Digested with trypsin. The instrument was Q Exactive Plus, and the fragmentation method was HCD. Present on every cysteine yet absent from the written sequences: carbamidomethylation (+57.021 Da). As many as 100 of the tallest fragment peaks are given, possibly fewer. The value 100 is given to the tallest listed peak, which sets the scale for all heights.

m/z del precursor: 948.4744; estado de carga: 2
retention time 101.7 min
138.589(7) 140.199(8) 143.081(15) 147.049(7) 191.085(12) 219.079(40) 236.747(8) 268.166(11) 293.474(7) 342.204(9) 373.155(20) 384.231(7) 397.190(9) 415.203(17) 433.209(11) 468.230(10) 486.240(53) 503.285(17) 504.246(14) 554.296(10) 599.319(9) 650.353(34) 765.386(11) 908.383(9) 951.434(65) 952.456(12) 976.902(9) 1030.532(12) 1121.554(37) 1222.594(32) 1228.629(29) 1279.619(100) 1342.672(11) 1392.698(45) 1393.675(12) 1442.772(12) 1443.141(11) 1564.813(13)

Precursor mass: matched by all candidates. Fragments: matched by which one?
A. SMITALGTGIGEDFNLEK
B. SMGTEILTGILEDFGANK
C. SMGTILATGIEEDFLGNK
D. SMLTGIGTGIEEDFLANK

Option A. The number of matched b and y ions is 13 for A, 1 for B, 4 for C and 3 for D.

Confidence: very high
Assignments:
a2: 191.085
b2: 219.079
b4-H2O: 415.203
b4: 433.209
b5-H2O: 486.240
y4: 503.285
b5: 504.246
b6-H2O: 599.319
y5: 650.353
y6: 765.386
y8: 951.434
y10: 1121.554
y11: 1222.594
y12: 1279.619
y13: 1392.698
b14: 1393.675
y15: 1564.813